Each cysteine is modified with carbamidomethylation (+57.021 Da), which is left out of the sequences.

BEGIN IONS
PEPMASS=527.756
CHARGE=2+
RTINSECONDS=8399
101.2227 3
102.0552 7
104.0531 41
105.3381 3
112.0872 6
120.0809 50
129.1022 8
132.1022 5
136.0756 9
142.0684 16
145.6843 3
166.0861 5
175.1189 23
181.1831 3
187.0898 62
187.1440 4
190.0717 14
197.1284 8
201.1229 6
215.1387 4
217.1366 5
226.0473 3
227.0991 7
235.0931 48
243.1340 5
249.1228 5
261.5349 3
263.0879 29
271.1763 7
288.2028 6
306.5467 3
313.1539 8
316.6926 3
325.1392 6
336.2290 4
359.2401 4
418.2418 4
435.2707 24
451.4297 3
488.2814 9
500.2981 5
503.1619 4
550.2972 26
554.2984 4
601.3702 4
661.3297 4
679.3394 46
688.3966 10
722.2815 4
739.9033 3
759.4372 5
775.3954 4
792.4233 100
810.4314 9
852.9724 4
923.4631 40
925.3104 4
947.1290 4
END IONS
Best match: MMLEDFIR [0.99]
Explained intensity: 63%
Bonds covered: 7 of 7
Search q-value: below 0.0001
Observed mass: 1053.497 Da
Order taken from the database: none
Assigned peaks: 792.42 is y6 | 120.08 is imm F | 235.09 is a2 | 679.34 is y5 | 104.05 is imm M | 923.46 is y7 | 263.09 is b2 | 550.30 is y4 | 435.27 is y3 | 175.12 is y1 | 102.06 is imm E | 271.18 is y2-NH3 | 112.09 is imm R-NH3 | 288.20 is y2 | 243.13 is internal LE | 661.33 is y5-H2O | 775.40 is y6-NH3 | 215.14 is internal LE-CO | 418.24 is y3-NH3

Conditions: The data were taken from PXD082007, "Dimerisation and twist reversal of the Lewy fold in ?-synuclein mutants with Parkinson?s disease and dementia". Sampled organism(s): Homo sapiens. Digestion enzyme: trypsin. These are HCD spectra.